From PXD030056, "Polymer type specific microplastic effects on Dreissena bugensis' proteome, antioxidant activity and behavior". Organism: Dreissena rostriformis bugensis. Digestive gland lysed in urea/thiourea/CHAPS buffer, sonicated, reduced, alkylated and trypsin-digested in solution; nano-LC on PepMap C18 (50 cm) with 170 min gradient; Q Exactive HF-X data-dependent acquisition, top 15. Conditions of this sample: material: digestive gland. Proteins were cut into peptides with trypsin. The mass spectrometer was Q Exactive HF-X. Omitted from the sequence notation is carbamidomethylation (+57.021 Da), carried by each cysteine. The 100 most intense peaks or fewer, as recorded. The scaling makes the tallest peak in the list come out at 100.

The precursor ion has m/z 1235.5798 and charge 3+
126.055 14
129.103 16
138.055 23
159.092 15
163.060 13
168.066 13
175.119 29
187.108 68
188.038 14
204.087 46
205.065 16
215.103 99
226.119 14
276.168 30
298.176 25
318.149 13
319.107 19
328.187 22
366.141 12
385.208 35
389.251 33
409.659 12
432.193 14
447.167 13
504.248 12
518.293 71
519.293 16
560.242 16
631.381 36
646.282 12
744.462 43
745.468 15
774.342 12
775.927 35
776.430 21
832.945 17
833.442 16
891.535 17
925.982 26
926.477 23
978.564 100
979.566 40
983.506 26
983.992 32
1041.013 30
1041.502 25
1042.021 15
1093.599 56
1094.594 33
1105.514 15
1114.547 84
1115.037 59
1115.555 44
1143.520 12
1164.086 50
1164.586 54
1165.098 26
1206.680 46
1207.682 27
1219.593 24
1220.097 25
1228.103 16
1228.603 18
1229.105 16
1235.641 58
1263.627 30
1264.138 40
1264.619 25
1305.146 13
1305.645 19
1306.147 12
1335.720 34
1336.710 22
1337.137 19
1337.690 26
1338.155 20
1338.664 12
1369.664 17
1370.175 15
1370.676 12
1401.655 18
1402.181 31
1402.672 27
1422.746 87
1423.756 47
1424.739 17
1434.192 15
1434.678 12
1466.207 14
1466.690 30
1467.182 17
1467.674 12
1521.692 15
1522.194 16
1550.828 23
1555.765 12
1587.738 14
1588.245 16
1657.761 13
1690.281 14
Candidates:
1) DVLGM(+15.99)NQEEM(+15.99)AQVFDDWNKSELDSFLIEITR 99%
Modifications: oxidation on M5 and oxidation on M10
Chemical formula: C160H246N40O57S2
Theoretical neutral mass: 3703.7022 Da
Precursor mass error: +4.1 ppm
Explained intensity: 69%
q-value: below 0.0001
Protein match: 6-phosphogluconate dehydrogenase, decarboxylating (DPMN_119591, A0A9D4GMA0)
Position in protein: 208-238
Stretches of unproven order: D1-V2, M5-N6
Ions assigned:
ion	m/z
Imm-W	159.092
y1	175.119
a2	187.108
int GM(+15.99)	205.065
b2	215.103
y2	276.168
int LGM(+15.99)	318.149
int GM(+15.99)N	319.107
b3	328.187
b4	385.208
y3	389.251
int LGM(+15.99)N	432.193
int GM(+15.99)NQ	447.167
y4	518.293
y4 isotope	519.293
y5	631.381
b6	646.282
y6	744.462
y6 isotope	745.468
b7	774.342
y13++	775.927
y13++ isotope	776.430
y14++	832.945
y14++ isotope	833.442
y7	891.535
y15++	925.982
y15++ isotope	926.477
y8	978.564
y8 isotope	979.566
y16++	983.506
y17++	1041.013
y9	1093.599
y9 isotope	1094.594
y18++	1114.547
y19++	1164.086
y19++ isotope	1164.586
y10	1206.680
y10 isotope	1207.682
y20-NH3++	1219.593
y20-NH3++ isotope	1220.097
y20++	1228.103
y20++ isotope	1228.603
y20++ 2nd isotope	1229.105
y21++	1263.627
y21++ isotope	1264.138
y22-CH4SO++	1305.146
y22-CH4SO++ isotope	1305.645
y22-CH4SO++ 2nd isotope	1306.147
y11	1335.720
y22++	1337.137
y23-CH4SO++	1369.664
y23-CH4SO++ isotope	1370.175
y23-CH4SO++ 2nd isotope	1370.676
y23++	1401.655
y12	1422.746
y12 isotope	1423.756
y24-CH4SO++	1434.192
y24++	1466.207
y25-NH3++	1521.692
y25-NH3++ isotope	1522.194
y13	1550.828